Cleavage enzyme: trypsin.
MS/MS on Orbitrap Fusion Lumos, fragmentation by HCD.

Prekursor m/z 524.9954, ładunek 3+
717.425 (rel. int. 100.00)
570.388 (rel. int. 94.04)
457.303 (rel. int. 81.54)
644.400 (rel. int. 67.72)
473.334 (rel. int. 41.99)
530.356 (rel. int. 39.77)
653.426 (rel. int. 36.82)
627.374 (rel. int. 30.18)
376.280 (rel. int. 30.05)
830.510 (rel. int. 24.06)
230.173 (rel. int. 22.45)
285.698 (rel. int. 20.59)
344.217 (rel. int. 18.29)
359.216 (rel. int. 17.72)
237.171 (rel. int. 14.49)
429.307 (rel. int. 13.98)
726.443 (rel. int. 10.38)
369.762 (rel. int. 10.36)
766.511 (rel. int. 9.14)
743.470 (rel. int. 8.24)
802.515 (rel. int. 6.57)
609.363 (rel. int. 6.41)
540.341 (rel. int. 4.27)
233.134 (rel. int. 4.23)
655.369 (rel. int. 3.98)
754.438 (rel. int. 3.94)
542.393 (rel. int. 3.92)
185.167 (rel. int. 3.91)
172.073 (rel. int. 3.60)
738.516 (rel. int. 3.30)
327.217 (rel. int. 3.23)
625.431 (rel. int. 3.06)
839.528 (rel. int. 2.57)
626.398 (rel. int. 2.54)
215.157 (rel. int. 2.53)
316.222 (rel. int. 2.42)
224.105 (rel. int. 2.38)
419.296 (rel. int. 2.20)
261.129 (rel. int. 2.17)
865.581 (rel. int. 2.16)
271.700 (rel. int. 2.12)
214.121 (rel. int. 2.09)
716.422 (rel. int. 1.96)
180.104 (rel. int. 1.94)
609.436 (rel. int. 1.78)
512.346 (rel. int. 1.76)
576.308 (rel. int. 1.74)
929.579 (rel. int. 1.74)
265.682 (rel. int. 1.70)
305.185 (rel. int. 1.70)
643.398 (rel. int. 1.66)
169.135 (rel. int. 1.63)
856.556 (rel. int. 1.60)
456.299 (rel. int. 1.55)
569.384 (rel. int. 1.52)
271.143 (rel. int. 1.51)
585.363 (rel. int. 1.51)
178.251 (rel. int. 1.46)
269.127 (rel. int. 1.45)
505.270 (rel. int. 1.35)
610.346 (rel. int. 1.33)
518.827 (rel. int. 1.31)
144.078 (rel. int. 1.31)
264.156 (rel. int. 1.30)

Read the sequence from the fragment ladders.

At charge 3+, a precursor m/z of 524.9954 gives a neutral mass of 1571.964 Da.

y series read C-terminus first; origin at water plus a proton (19.018):
y1 376.280: +357.262 = K(+229.16)
y2 473.334: +97.054 = P
y3 530.356: +57.022 = G
y4 644.400: +114.044 = N
y5 743.470: +99.070 = V
y6 856.556: +113.086 = L/I
Last y ion to whole peptide (MH+): 716.42 = a gap, left open

Take a proton (1.007) as the start and read the b series from the N-terminus:
b1 344.217: +343.210 = N with the terminal +229.16
b2 457.303: +113.086 = L/I
b3 570.388: +113.085 = L/I
b4 717.425: +147.037 = M(+15.99)
b5 830.510: +113.085 = L/I
b6 929.579: +99.069 = V

Record: peptide [TMT6plex]-NILM[Oxidation]IVNGPK[TMT6plex], matched; mass 1571.947 Da, calculated. Caveat: nothing in these steps tells L from I.

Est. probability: 0.99
Peak assignments: 144.078: int. NG-CO, 172.073: int. NG, 214.121: int. VN, 230.173: intact tag, 233.134: int. LM[Oxidation]-CO, 237.171: y2 2+, 261.129: int. LM[Oxidation], 265.682: y3 2+, 269.127: int. NGP, 271.143: int. VNG, 316.222: a1, 344.217: b1, 376.280: y1, 429.307: a2, 457.303: b2, 473.334: y2, 512.346: y3-H2O, 530.356: y3, 542.393: a3, 570.388: b3, 627.374: y4-NH3, 644.400: y4, 653.426: b4-CH4SO, 717.425: b4, 726.443: y5-NH3, 743.470: y5, 766.511: b5-CH4SO, 802.515: a5, 830.510: b5, 839.528: y6-NH3, 856.556: y6, 865.581: b6-CH4SO, 929.579: b6